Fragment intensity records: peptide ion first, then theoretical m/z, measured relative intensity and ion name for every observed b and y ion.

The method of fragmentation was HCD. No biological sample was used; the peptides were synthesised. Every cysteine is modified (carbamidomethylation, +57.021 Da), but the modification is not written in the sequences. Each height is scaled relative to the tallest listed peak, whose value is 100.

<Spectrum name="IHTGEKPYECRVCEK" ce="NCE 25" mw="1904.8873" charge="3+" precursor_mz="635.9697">
<masses>147.113 251.150 352.198 426.197 436.186 538.262 620.776 666.357 684.824 749.345 777.856 828.379 880.398 896.909 980.429 1055.516 1240.545</masses>
<heights>4 38 6 4 2 1 8 2 4 1 20 100 4 3 5 2 4</heights>
<annotation>"y1" "b2" "b3" "y6^2+" "y3" "b5" "y9^2+" "b6" "y10^2+" "y11^2+" "y12^2+" "y13^2+" "b14^2+" "y14^2+" "y7" "b9" "y9"</annotation>
</Spectrum>

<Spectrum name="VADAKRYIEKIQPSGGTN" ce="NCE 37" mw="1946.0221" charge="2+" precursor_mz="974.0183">
<masses>133.061 171.113 234.108 286.140 291.130 348.151 357.177 435.183 451.241 485.272 523.785 532.236 587.833 641.373 644.375 660.295 708.404 756.930 804.436 828.957 831.452 901.474 917.520 1046.563 1174.658 1287.742 1415.801</masses>
<heights>21 12 19 22 4 8 7 14 4 3 6 100 17 19 17 5 16 5 10 4 4 5 14 47 63 30 56</heights>
<annotation>"y1" "b2" "y2" "b3" "y3" "y4" "b4" "y5" "y9^2+" "b5" "b9^2+" "y6" "b10^2+" "b6" "b11^2+" "y7" "b12^2+" "b13^2+" "b7" "b15^2+" "y15^2+" "y9" "b8" "b9" "b10" "b11" "b12"</annotation>
</Spectrum>

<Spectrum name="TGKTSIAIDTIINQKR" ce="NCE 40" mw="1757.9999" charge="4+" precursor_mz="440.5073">
<masses>159.076 175.119 216.140 273.161 287.171 294.671 303.214 329.703 386.245 388.219 391.231 431.272 436.769 475.251 494.283 534.318 545.315 550.825 586.343 588.335 658.399 771.484 872.531 987.558 1100.642 1171.679</masses>
<heights>5 45 1 6 12 1 13 19 15 8 1 16 9 18 11 1 84 2 1 12 100 22 12 17 1 1</heights>
<annotation>"b2" "y1" "y3^2+" "y4^2+" "b3" "b6^2+" "y2" "y5^2+" "y6^2+" "b4" "y10^3+" "y3" "y7^2+" "b5" "y8^2+" "y14^3+" "y4" "y9^2+" "y10^2+" "b6" "y5" "y6" "y7" "y8" "y9" "y10"</annotation>
</Spectrum>

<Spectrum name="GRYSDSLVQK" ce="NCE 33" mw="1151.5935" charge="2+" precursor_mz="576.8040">
<masses>147.113 214.130 275.171 374.240 390.188 439.722 464.225 548.293 574.356 579.252 666.284 689.383 776.415 779.368 878.437 939.478 1006.495</masses>
<heights>24 3 19 8 4 1 2 2 6 37 40 2 3 100 82 3 23</heights>
<annotation>"y1" "b2" "y2" "y3" "b7^2+" "b8^2+" "b4" "y9^2+" "y5" "b5" "b6" "y6" "y7" "b7" "b8" "y8" "b9"</annotation>
</Spectrum>

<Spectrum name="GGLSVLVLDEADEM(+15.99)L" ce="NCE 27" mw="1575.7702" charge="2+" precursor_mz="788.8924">
<masses>132.102 228.134 279.137 315.166 408.180 414.235 523.207 527.319 594.244 626.387 723.287 838.313 951.398 983.541 1050.466 1054.578 1163.550 1169.605 1298.647</masses>
<heights>14 19 98 23 28 49 32 71 37 77 14 29 100 8 31 10 25 12 13</heights>
<annotation>"y1" "b3" "y2" "b4" "y3" "b5" "y4" "b6" "y5" "b7" "y6" "y7" "y8" "b10" "y9" "b11" "y10" "b12" "b13"</annotation>
</Spectrum>

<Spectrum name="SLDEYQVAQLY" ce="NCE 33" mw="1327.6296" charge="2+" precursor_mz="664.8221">
<masses>182.081 201.123 295.165 316.150 445.193 593.329 736.315 835.383 906.420 1034.479 1128.521</masses>
<heights>100 11 24 15 9 3 12 10 24 3 8</heights>
<annotation>"y1" "b2" "y2" "b3" "b4" "y5" "b6" "b7" "b8" "b9" "y9"</annotation>
</Spectrum>